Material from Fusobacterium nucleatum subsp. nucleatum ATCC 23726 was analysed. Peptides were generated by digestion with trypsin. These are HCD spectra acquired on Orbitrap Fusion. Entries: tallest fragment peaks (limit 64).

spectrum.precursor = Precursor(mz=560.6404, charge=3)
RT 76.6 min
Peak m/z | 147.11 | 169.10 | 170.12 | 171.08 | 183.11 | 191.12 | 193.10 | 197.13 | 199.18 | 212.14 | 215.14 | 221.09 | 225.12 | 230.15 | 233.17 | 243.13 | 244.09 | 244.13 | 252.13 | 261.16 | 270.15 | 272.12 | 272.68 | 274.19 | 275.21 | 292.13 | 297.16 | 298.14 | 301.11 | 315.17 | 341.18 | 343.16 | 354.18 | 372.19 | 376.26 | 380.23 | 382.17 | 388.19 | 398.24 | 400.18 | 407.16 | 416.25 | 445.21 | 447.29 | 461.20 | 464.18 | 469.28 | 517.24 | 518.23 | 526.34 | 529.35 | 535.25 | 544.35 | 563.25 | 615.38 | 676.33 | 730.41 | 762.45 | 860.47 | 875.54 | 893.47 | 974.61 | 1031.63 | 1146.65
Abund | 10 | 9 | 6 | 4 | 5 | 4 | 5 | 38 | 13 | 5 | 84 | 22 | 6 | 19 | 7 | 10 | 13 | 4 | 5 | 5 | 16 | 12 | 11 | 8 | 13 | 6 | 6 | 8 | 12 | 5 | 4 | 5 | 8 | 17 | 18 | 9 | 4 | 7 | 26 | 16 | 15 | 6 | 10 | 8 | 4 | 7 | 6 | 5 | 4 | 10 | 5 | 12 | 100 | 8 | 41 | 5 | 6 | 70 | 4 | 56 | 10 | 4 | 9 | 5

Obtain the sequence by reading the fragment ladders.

Precursor m/z = 560.6404, charge = 3+, neutral mass = 1678.899 Da.

Here is the y series, read from the C-terminus and starting from water plus a proton (19.018):
y1 147.11: +128.09 = K
y2 275.21: +128.10 = K
y3 376.26: +101.05 = T
y4 447.29: +71.03 = A
y5 544.35: +97.06 = P
y6 615.38: +71.03 = A
y7 762.45: +147.07 = F
y8 875.54: +113.09 = L/I
y9 974.61: +99.07 = V
y10 1031.63: +57.02 = G
y11 1146.65: +115.02 = D
Delta (MH+ - last y): 533.26 = a gap (residues unknown)

The steps fix <gap 533.26>DGVLFAPATKK, where a mass stands for residues that they leave open. Read L as L or I.

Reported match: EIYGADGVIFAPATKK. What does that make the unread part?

EIYGA weighs 533.249, for the gap of 533.26.
The whole peptide comes to 1678.893 Da, against 1678.899 measured.

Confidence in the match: near certain, 99%
Annotation: 147.11: y1; 275.21: y2; 376.26: y3; 447.29: y4; 544.35: y5; 272.68: y5++; 615.38: y6; 762.45: y7; 875.54: y8; 974.61: y9; 1031.63: y10; 1146.65: y11; 243.13: b2; 526.34: y5-H2O; 225.12: b2-H2O; 388.19: b3-H2O; 445.21: b4-H2O; 215.14: a2; 169.10: internal-AP; 193.10: internal-YG-CO; 212.14: internal-TK-H2O; 221.09: internal-YG; 230.15: internal-TK; 233.17: internal-IF-CO; 244.09: internal-GAD; 252.13: internal-PAT-H2O; 261.16: internal-IF; 270.15: internal-PAT; 272.12: internal-DGV; 292.13: internal-YGA; 301.11: internal-GADG; 341.18: internal-APAT; 343.16: internal-ADGV; 398.24: internal-PATK; 407.16: internal-YGAD